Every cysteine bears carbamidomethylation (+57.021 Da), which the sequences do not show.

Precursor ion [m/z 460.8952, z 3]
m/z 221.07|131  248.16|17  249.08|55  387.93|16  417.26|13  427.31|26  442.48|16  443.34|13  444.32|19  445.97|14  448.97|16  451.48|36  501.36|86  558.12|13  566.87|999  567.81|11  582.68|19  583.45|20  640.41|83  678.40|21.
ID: TFMNLRDDVNR
Reliability: 99%
Also possible: -
Mods: none | Molecular formula: C57H93N19O19S | Monoisotopic mass: 1379.6616 Da | Intensity explained: 85% | Backbone bonds with an ion: 3 of 10 | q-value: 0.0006 | Protein: Isoleucine--tRNA ligase (ileS, A6QG93) | Location: 800-810 | Organism: Staphylococcus aureus | Stretches of unproven order: N4-R11
Peak annotations: {"a(2)": 221.07, "b(2)": 249.08, "y(10)^3": 427.31, "y(8)^2": 501.36, "y(9)^2": 566.87, "y(10)^2": 640.41}

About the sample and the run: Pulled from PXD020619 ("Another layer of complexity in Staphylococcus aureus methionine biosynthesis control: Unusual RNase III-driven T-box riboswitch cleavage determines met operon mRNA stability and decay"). Taxonomy: Staphylococcus aureus subsp. aureus str. Newman. Cleavage enzyme: trypsin. The technique used to fragment the peptides was CID. MS2 resolution: low (0.5 m/z tolerance).